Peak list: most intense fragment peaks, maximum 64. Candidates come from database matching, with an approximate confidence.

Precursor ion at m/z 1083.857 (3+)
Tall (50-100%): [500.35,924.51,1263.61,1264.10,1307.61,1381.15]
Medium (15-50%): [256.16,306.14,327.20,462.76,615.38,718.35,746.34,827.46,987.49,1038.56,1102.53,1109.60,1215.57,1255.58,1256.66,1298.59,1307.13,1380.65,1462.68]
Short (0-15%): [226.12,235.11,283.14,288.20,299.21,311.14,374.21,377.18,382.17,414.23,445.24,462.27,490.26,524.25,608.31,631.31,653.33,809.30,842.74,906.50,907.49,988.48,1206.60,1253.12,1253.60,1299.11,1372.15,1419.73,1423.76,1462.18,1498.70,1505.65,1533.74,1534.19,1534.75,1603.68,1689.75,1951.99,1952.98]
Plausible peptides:
1. ALAAYFSPPEGGDFGTLNYFANPPDDLVLR with a sodium ion in place of a proton (+21.982 Da) (unlocalised)	90%
From protein: Uncharacterized protein (PHATR_46929, B5Y488); Location: 232-261; Organism: Phaeodactylum tricornutum; Precursor neutral mass: 3248.549 Da
Annotated peaks:
y2 288.20
y4 500.35
y5 615.38
y7 827.46
y7++ 414.23
y8 924.51
y8++ 462.76
y9 1038.56
y10 1109.60
y11 1256.66
y12 1419.73
y17 1951.99
y23++ 1263.61
y24++ 1307.13
y25++ 1380.65
y26++ 1462.18
b3 256.16
b4 327.20
b5 490.26
y8-H2O 906.50
y8-NH3 907.49
a4 299.21
a5 462.27
AY internal 235.11
ANP internal 283.14
AAY internal 306.14
YF internal 311.14
AYF internal 382.17
y23++ isotope 1264.10
y25++ isotope 1381.15
y26++ isotope 1462.68
y17 isotope 1952.98

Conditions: The analysed material came from Phaeodactylum tricornutum. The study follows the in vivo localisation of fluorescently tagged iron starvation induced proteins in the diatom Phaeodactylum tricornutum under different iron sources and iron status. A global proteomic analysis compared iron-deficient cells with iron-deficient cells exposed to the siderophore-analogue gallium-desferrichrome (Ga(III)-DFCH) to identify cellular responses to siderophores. Proteins were cut into peptides with trypsin. Instrument of acquisition: Q Exactive Plus.